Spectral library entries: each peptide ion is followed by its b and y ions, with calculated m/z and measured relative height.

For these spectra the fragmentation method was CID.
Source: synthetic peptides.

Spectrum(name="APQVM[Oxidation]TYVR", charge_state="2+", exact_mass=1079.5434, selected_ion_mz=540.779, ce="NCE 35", peaks=[(169.10, 2, "b2"), (175.12, 5, "y1"), (274.19, 7, "y2"), (297.16, 5, "b3"), (343.17, 2, "y5++"), (392.70, 1, "y6++"), (396.22, 10, "b4"), (437.25, 8, "y3"), (456.73, 10, "y7++"), (505.26, 100, "y8++"), (538.30, 1, "y4"), (543.26, 1, "b5"), (644.31, 2, "b6"), (685.33, 30, "y5"), (784.40, 32, "y6"), (807.37, 2, "b7"), (906.44, 5, "b8"), (912.46, 24, "y7"), (1009.51, 1, "y8")])

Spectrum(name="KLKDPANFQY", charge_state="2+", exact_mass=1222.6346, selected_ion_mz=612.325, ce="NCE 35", peaks=[(182.08, 1, "y1"), (242.19, 7, "b2"), (291.68, 1, "b5++"), (310.14, 7, "y2"), (327.20, 1, "b6++"), (370.28, 10, "b3"), (384.22, 1, "b7++"), (457.21, 12, "y3"), (457.76, 12, "b8++"), (485.31, 36, "b4"), (491.74, 1, "y8++"), (521.79, 100, "b9++"), (548.28, 1, "y9++"), (571.25, 2, "y4"), (582.36, 1, "b5"), (642.29, 1, "y5"), (653.40, 9, "b6"), (739.34, 66, "y6"), (767.44, 22, "b7"), (854.37, 12, "y7"), (914.51, 30, "b8"), (982.46, 9, "y8"), (1042.57, 4, "b9"), (1095.55, 13, "y9")])

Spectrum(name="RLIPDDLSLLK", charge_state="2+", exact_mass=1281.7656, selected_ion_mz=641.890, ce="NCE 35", peaks=[(260.20, 15, "y2"), (270.19, 2, "b2"), (287.20, 1, "y5++"), (298.18, 1, "b5++"), (355.70, 8, "b6++"), (373.28, 7, "y3"), (383.28, 21, "b3"), (402.23, 1, "y7++"), (412.24, 2, "b7++"), (450.76, 1, "y8++"), (455.75, 9, "b8++"), (460.31, 8, "y4"), (480.33, 1, "b4"), (507.30, 1, "y9++"), (512.30, 3, "b9++"), (568.84, 2, "b10++"), (573.40, 69, "y5"), (595.36, 38, "b5"), (688.42, 29, "y6"), (710.38, 100, "b6"), (803.45, 1, "y7"), (823.47, 12, "b7"), (900.50, 18, "y8"), (910.50, 31, "b8"), (1013.59, 2, "y9"), (1023.58, 72, "b9"), (1126.67, 6, "y10"), (1136.67, 54, "b10")])

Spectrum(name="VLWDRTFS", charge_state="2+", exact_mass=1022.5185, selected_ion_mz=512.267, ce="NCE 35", peaks=[(213.16, 24, "b2"), (253.12, 3, "y2"), (313.15, 1, "y5++"), (354.17, 4, "y3"), (386.21, 1, "b6++"), (399.24, 4, "b3"), (406.19, 28, "y6++"), (459.75, 31, "b7++"), (462.73, 4, "y7++"), (625.29, 14, "y5"), (670.37, 3, "b5"), (771.41, 7, "b6"), (811.37, 100, "y6"), (918.48, 7, "b7"), (924.46, 3, "y7")])

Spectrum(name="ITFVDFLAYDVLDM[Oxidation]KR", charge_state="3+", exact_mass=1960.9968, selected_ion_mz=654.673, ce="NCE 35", peaks=[(215.14, 42, "b2"), (225.63, 1, "y3++"), (283.14, 1, "y4++"), (303.21, 1, "y2"), (339.68, 1, "y5++"), (362.21, 8, "b3"), (389.22, 4, "y6++"), (446.73, 1, "y7++"), (450.25, 5, "y3"), (461.28, 11, "b4"), (563.78, 14, "y9++"), (565.28, 4, "y4"), (576.30, 6, "b5"), (678.36, 2, "y5"), (693.86, 19, "y11++"), (723.37, 2, "b6"), (751.37, 100, "y12++"), (777.43, 6, "y6"), (800.91, 70, "y13++"), (836.46, 2, "b7"), (874.44, 1, "y14++"), (892.46, 2, "y7"), (894.45, 1, "b15++"), (907.49, 2, "b8"), (1055.52, 1, "y8"), (1070.56, 1, "b9"), (1126.56, 1, "y9"), (1185.58, 1, "b10"), (1239.64, 1, "y10"), (1284.65, 1, "b11"), (1386.71, 1, "y11"), (1397.74, 1, "b12"), (1501.74, 1, "y12"), (1512.76, 1, "b13")])

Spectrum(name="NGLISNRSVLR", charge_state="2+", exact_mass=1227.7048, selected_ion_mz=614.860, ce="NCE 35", peaks=[(172.07, 1, "b2"), (175.12, 11, "y1"), (285.16, 82, "b3"), (288.20, 13, "y2"), (378.21, 1, "b7++"), (387.27, 18, "y3"), (398.24, 9, "b4"), (416.24, 11, "y7++"), (471.26, 20, "b9++"), (472.79, 17, "y8++"), (474.30, 41, "y4"), (485.27, 12, "b5"), (529.33, 28, "y9++"), (557.84, 72, "y10++"), (599.31, 9, "b6"), (630.40, 3, "y5"), (744.45, 10, "y6"), (755.42, 20, "b7"), (831.48, 10, "y7"), (842.45, 9, "b8"), (941.52, 33, "b9"), (944.56, 6, "y8"), (1054.60, 100, "b10"), (1057.65, 3, "y9"), (1114.67, 2, "y10")])

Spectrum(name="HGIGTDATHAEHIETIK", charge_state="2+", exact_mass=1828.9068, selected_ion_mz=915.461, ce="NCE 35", peaks=[(260.20, 1, "y2"), (308.17, 9, "b3"), (361.24, 12, "y3"), (365.19, 4, "b4"), (377.18, 1, "b8++"), (445.71, 1, "b9++"), (466.24, 6, "b5"), (481.23, 2, "b10++"), (490.29, 18, "y4"), (539.29, 3, "y9++"), (545.75, 4, "b11++"), (581.27, 39, "b6"), (589.81, 2, "y10++"), (603.37, 16, "y5"), (614.28, 13, "b12++"), (625.33, 4, "y11++"), (652.30, 13, "b7"), (670.82, 20, "b13++"), (682.84, 2, "y12++"), (733.37, 4, "y13++"), (735.34, 52, "b14++"), (740.43, 32, "y6"), (753.35, 20, "b8"), (761.88, 11, "y14++"), (785.87, 52, "b15++"), (818.42, 66, "y15++"), (842.41, 76, "b16++"), (846.93, 100, "y16++"), (869.47, 27, "y7"), (890.41, 18, "b9"), (940.51, 29, "y8"), (961.45, 16, "b10"), (1077.57, 34, "y9"), (1090.49, 34, "b11"), (1178.62, 18, "y10"), (1227.55, 16, "b12"), (1249.65, 47, "y11"), (1340.63, 19, "b13"), (1364.68, 9, "y12"), (1465.73, 5, "y13"), (1469.68, 22, "b14"), (1522.75, 25, "y14"), (1570.72, 2, "b15"), (1635.83, 6, "y15"), (1683.81, 1, "b16"), (1692.86, 2, "y16")])